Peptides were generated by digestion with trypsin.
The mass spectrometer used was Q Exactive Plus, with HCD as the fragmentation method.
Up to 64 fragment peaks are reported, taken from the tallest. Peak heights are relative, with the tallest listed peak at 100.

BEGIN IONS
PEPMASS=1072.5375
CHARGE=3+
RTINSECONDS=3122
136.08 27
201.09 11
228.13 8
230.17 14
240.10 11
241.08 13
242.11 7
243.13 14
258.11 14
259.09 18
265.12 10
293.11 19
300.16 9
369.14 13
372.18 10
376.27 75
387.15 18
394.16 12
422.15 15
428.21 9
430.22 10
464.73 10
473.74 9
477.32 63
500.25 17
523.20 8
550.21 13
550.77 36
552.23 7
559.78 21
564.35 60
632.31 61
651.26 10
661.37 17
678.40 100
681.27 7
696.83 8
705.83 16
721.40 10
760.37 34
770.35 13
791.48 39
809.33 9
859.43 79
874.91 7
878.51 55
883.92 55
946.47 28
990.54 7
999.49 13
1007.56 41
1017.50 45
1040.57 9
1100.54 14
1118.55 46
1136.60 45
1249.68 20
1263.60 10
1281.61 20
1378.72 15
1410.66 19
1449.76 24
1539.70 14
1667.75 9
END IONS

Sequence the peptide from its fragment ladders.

Precursor m/z 1072.5375, charge 3+, neutral mass 3214.591 Da.

The y ions, taken from the C-terminus, build up from water plus a proton (19.018):
y1 376.27: +357.25 = K(+229.16)
y2 477.32: +101.05 = T
y3 564.35: +87.03 = S
y4 678.40: +114.05 = N
y5 791.48: +113.08 = L/I
y6 878.51: +87.03 = S
y7 1007.56: +129.05 = E
y8 1136.60: +129.04 = E
y9 1249.68: +113.08 = L/I
y10 1378.72: +129.04 = E
y11 1449.76: +71.04 = A
What is left from the last y ion to MH+: 1765.84 = residues left unassigned

In the b series, reading runs from the N-terminus and begins at a proton (1.007):
b? 632.31: +631.30 = residues left unassigned
b? 760.37: +128.06 = Q
b? 859.43: +99.06 = V
b? 946.47: +87.04 = S
b? 1017.50: +71.03 = A
b? 1118.55: +101.05 = T
b? 1281.61: +163.06 = Y
b? 1410.66: +129.05 = E
b? 1539.70: +129.04 = E
b? 1667.75: +128.05 = Q

The complement of y 1449.76 lies 99.10 from b 1667.75: V

Reading, N- to C-terminus: (631.30 Da)QVSATYEEQVAELEESLNSTK[+229.1629] (unresolved stretches are given as masses). L stands for leucine or isoleucine, which have the same mass.

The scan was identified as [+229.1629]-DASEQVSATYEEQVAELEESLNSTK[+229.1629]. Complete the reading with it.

631.30: [+229.1629]-DASE, 631.302 by calculation
Whole peptide: calculated 3214.577 Da, measured 3214.591.

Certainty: near certain
Marked peaks:
mz,ion
376.27,y(1)+
477.32,y(2)+
564.35,y(3)+
678.40,y(4)+
791.48,y(5)+
878.51,y(6)+
1007.56,y(7)+
1136.60,y(8)+
1249.68,y(9)+
1378.72,y(10)+
1449.76,y(11)+
632.31,b(4)+
760.37,b(5)+
859.43,b(6)+
946.47,b(7)+
1017.50,b(8)+
1118.55,b(9)+
1281.61,b(10)+
1410.66,b(11)+
1539.70,b(12)+
1667.75,b(13)+
661.37,y(4)-NH3+
990.54,y(7)-NH3+
999.49,b(8)-H2O+
1100.54,b(9)-H2O+
1263.60,b(10)-H2O+
201.09,internal-AE
228.13,internal-QV
240.10,internal-EQ-H2O
241.08,internal-EE-H2O
243.13,internal-EL
258.11,internal-EQ
259.09,internal-EE
265.12,internal-TY
293.11,internal-YE
300.16,internal-VAE
369.14,internal-EEQ-H2O
372.18,internal-ELE
387.15,internal-EEQ
394.16,internal-TYE
422.15,internal-YEE
428.21,internal-EQVA
523.20,internal-TYEE
550.21,internal-YEEQ
136.08,immonium Y
230.17,tag ion